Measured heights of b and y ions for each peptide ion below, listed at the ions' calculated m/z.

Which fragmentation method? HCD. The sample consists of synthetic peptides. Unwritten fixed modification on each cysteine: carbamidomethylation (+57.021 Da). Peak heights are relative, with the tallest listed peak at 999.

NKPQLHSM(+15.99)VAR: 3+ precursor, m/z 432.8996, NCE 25
175.12 30 y1
243.15 50 b2
246.16 10 y2
358.68 30 y6 2+
359.70 20 b6 2+
415.22 20 y7 2+
479.25 40 y8 2+
492.26 20 y4
527.78 999 y9 2+
579.29 80 y5
581.34 10 b5
591.82 20 y10 2+
716.35 70 y6
829.43 70 y7
957.49 10 y8

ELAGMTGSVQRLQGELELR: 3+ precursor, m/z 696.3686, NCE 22
243.13 110 b2
288.20 20 y2
314.17 20 b3
502.23 50 b5
557.32 50 y9 2+
603.28 20 b6
621.35 100 y10 2+
670.89 60 y11 2+
714.40 130 y12 2+
716.39 80 y6
742.91 549 y13 2+
793.44 999 y14 2+
844.45 20 y7
858.96 140 y15 2+
887.47 480 y16 2+
922.99 659 y17 2+

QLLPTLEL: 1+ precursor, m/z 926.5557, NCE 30
132.10 20 y1
242.15 739 b2
261.14 60 y2
355.23 160 b3
374.23 110 y3
475.28 30 y4
553.33 180 b5
572.33 999 y5
666.42 50 b6
685.41 80 y6
795.46 40 b7

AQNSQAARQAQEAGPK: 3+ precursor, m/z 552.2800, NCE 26
200.10 180 b2
314.15 20 b3
372.22 20 y4
492.76 20 y9 2+
528.28 40 y10 2+
563.80 80 y11 2+
627.83 70 y12 2+
629.33 20 y6
671.35 170 y13 2+
728.37 999 y14 2+
792.40 20 y15 2+

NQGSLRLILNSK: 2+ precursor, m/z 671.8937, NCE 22
147.11 437 y1
234.14 812 y2
243.11 562 b2
348.19 812 y3
461.27 999 y4
498.30 62 b9 2+
550.84 250 y10 2+
555.32 250 b10 2+
598.84 437 b11 2+
614.87 312 y11 2+
687.44 125 y6
769.43 187 b7
882.52 874 b8
995.60 749 b9
1100.68 437 y10
1109.64 562 b10
1196.67 250 b11

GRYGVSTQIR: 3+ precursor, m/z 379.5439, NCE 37
175.12 999 y1
214.13 250 b2
288.20 390 y2
377.19 110 b3
416.26 380 y3
434.21 699 b4
517.31 280 y4
533.28 150 b5
604.34 300 y5
620.32 40 b6

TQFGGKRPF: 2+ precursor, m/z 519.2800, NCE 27
166.09 30 y1
230.11 629 b2
263.14 90 y2
377.18 100 b3
404.73 340 y7 2+
419.24 50 y3
436.74 30 b8 2+
468.76 120 y8 2+
547.34 20 y4
604.36 50 y5
661.38 460 y6
775.42 70 b7
808.45 999 y7

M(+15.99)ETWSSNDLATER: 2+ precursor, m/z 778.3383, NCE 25
175.12 62 y1
277.09 649 b2
304.16 62 y2
378.13 474 b3
405.21 216 y3
476.25 227 y4
564.21 93 b4
589.33 134 y5
589.78 31 y10 2+
640.30 82 y11 2+
651.24 72 b5
704.36 93 y6
704.82 21 y12 2+
818.40 165 y7
905.43 474 y8
967.35 31 b8
992.46 999 y9
1080.43 31 b9
1151.47 21 b10
1178.54 649 y10
1252.52 10 b11
1279.59 474 y11
1408.63 41 y12

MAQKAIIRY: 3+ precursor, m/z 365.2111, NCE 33
182.08 20 y1
203.08 30 b2
331.14 20 b3
338.18 180 y2
382.24 100 y6 2+
451.27 599 y3
459.24 10 b4
481.79 60 y8 2+
530.28 30 b5
564.35 539 y4
635.39 999 y5
763.48 569 y6
891.54 10 y7

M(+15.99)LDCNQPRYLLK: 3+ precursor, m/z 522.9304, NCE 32
147.11 679 y1
260.20 230 y2
261.13 140 b2
346.73 10 y5 2+
373.28 40 y3
376.15 40 b3
395.25 160 y6 2+
459.28 60 y7 2+
516.22 40 b8 2+
516.30 130 y8 2+
536.34 30 y4
596.32 440 y9 2+
597.76 40 b9 2+
653.83 999 y10 2+
692.45 30 y5
710.37 270 y11 2+
778.29 20 b6
789.50 300 y6
917.56 40 y7
1031.60 60 y8

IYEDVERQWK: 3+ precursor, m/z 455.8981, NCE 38
147.11 999 y1
277.15 42 b2
333.19 208 y2
373.70 42 y5 2+
423.24 291 y6 2+
461.25 83 y3
480.75 208 y7 2+
545.27 250 y8 2+
617.35 333 y4
626.80 125 y9 2+
746.39 416 y5
845.46 416 y6
960.49 708 y7
1033.49 42 b8
1089.53 333 y8

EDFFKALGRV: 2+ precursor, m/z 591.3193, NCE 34
245.08 529 b2
322.22 110 y6 2+
331.21 170 y3
392.15 240 b3
395.75 100 y7 2+
444.29 310 y4
469.28 240 y8 2+
515.33 999 y5
526.80 160 y9 2+
532.78 230 b9 2+
539.21 20 b4
643.42 699 y6
738.35 40 b6
790.49 370 y7
937.56 100 y8
1052.59 20 y9

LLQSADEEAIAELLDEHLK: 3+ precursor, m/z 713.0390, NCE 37
147.11 130 y1
227.18 500 b2
260.20 200 y2
355.23 150 b3
377.71 40 y6 2+
397.26 619 y3
434.25 40 y7 2+
442.27 30 b4
498.77 10 y8 2+
513.30 30 b5
526.30 549 y4
534.29 40 y9 2+
590.83 20 y10 2+
628.33 50 b6
641.33 629 y5
754.41 649 y6
757.37 50 b7
867.49 500 y7
886.42 90 b8
939.46 70 b17 2+
957.45 110 b9
996.54 420 y8
1067.57 999 y9
1070.54 20 b10
1180.66 290 y10
1251.69 210 y11
1380.74 90 y12
1509.78 30 y13
1624.81 20 y14
1695.84 20 y15

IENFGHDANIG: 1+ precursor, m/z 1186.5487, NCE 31
243.13 60 b2
357.18 150 b3
504.25 50 b4
561.27 60 b5
626.29 350 y6
683.31 200 y7
698.33 440 b6
813.35 999 b7
830.38 120 y8
884.39 609 b8
944.42 170 y9
998.43 909 b9
1073.46 50 y10
1111.52 490 b10